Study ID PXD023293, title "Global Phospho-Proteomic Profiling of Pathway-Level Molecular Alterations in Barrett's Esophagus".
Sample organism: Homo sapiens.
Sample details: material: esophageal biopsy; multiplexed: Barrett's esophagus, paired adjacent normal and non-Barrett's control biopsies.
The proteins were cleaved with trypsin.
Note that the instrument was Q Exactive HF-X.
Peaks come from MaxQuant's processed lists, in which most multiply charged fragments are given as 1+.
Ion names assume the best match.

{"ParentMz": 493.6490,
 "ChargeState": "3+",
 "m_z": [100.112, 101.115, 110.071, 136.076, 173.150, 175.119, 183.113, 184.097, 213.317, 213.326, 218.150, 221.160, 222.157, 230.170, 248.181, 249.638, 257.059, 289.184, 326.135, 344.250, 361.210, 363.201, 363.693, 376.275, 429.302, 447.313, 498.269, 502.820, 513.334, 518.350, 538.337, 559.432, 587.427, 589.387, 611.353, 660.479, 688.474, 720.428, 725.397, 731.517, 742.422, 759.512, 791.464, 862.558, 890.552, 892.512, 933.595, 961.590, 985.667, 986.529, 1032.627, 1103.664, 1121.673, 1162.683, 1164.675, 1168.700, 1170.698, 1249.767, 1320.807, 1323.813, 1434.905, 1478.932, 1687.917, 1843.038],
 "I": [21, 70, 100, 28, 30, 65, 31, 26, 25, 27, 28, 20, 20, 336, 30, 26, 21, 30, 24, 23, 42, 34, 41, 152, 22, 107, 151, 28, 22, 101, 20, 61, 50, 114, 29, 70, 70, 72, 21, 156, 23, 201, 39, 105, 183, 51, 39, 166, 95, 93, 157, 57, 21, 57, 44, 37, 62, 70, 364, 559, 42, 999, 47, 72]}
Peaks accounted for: [(230.170, "intact tag"), (376.275, "y1"), (429.302, "y2-H2O"), (447.313, "y2"), (518.350, "y3"), (559.432, "a1"), (587.427, "b1"), (589.387, "y4"), (660.479, "a2"), (688.474, "b2"), (720.428, "y5"), (731.517, "a3"), (759.512, "b3"), (791.464, "y6"), (862.558, "a4"), (890.552, "b4"), (892.512, "y7"), (933.595, "a5"), (961.590, "b5"), (1032.627, "b6"), (1103.664, "b7"), (1478.932, "precursor")]
Suggested sequence: [TMT6plex]-K[TMT6plex]TAMAAAK[TMT6plex]
Match confidence: very strong
PTMs: a TMT 6/10/11-plex tag on the N-terminus, a TMT 6/10/11-plex tag on K1 and a TMT 6/10/11-plex tag on K8 | Monoisotopic mass: 1477.9259 Da | Bonds covered: 7 of 7 | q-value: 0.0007